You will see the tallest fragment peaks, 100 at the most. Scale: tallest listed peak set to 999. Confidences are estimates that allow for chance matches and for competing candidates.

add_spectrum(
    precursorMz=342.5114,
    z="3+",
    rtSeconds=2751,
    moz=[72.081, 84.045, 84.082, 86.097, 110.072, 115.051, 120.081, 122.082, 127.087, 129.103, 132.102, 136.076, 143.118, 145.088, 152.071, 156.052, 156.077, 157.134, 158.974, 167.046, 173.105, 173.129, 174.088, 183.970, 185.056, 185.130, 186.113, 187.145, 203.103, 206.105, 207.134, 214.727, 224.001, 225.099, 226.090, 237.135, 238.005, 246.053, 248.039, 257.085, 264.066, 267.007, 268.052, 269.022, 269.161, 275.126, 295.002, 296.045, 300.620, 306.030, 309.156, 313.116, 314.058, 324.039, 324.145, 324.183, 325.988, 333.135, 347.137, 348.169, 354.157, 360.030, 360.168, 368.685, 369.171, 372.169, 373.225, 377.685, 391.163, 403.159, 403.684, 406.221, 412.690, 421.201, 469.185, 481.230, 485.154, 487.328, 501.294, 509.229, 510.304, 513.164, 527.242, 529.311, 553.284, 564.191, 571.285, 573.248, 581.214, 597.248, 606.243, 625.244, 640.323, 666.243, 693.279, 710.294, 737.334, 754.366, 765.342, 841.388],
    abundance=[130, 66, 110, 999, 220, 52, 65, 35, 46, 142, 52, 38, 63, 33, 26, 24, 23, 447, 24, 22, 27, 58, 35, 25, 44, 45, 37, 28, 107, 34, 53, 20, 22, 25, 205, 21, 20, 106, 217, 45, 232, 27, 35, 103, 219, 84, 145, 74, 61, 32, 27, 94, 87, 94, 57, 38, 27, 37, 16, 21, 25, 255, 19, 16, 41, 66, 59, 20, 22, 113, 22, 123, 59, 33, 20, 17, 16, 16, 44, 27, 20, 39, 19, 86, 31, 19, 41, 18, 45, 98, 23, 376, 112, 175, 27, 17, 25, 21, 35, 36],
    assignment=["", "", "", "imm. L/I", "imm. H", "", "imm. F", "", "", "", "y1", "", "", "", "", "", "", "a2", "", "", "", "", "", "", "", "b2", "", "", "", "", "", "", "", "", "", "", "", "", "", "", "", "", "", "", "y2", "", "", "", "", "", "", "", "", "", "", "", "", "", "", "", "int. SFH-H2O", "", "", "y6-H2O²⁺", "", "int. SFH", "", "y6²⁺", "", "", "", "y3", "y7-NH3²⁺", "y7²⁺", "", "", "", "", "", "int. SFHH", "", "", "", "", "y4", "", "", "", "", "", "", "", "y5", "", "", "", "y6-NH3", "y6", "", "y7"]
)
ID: ALSNSFHHL
ID confidence: 99%
Other possibilities: n/a
Explained intensity: 35%
Cleavages seen: 7 of 8
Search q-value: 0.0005
Protein match: TBC1 domain family member 17 (TBC1D17, Q9HA65)
Location: 193-201
Organism: Homo sapiens
Measured neutral mass: 1024.512 Da
Order taken from the database: A1-L2

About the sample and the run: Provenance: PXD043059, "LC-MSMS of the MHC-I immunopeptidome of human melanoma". Organism(s): Homo sapiens. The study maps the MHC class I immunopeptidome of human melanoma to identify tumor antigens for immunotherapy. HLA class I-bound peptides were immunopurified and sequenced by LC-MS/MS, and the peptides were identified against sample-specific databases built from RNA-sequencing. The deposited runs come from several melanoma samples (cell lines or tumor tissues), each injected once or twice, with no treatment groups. Recorded for this sample: extract: MHC class I immunoprecipitated peptides. Enzyme field: none; sample not digested. Recorded on orbitrap.